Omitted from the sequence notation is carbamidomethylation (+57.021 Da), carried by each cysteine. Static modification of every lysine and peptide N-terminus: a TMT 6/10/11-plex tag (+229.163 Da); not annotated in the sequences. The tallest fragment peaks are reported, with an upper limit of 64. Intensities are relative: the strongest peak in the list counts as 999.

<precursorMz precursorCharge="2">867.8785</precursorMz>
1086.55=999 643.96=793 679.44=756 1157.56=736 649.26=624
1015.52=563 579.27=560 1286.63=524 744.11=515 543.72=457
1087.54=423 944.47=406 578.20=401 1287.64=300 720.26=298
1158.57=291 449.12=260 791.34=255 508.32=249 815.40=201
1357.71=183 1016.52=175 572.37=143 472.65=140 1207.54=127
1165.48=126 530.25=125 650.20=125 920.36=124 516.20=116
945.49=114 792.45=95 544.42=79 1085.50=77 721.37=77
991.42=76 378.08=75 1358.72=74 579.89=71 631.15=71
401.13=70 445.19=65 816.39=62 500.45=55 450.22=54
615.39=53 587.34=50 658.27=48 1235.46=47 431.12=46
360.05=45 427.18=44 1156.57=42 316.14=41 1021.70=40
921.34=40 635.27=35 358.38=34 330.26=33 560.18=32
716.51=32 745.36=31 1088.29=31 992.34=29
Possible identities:
* QAADEAEAAAEAEDD	99%
PTMs: only the fixed ones
Calculated mass: 1733.7431 Da
Cleavages seen: 11 of 14
Peak labels:
  330.26 a1
  358.38 b1
  360.05 y3-H2O
  378.08 y3
  431.12 y4-H2O
  449.12 y4
  450.22 y4 isotope
  500.45 b3
  560.18 y5-H2O
  578.20 y5
  587.34 a4
  615.39 b4
  631.15 y6-H2O
  649.26 y6
  650.20 y6 isotope
  716.51 a5
  720.26 y7
  721.37 y7 isotope
  791.34 y8
  792.45 y8 isotope
  815.40 b6
  816.39 b6 isotope
  920.36 y9
  921.34 y9 isotope
  944.47 b7
  945.49 b7 isotope
  991.42 y10
  992.34 y10 isotope
  1015.52 b8
  1016.52 b8 isotope
  1086.55 b9
  1087.54 b9 isotope
  1157.56 b10
  1158.57 b10 isotope
  1235.46 y12
  1286.63 b11
  1287.64 b11 isotope
  1357.71 b12
  1358.72 b12 isotope

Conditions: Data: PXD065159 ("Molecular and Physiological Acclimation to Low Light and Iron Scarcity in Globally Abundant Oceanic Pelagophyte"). Sampled organism(s): Pelagomonas calceolata. Conditions of this sample: strain: CCMP1756; material: cells; medium: Aquil synthetic seawater; mixed conditions: iron replete, deplete and resupply at high and low light, day and night, plus pooled reference; fraction: 3. The peptides result from digestion with trypsin. Spectra were acquired by CID fragmentation; the instrument was LTQ Orbitrap Velos. Expect fragment mass errors of up to 0.5 m/z.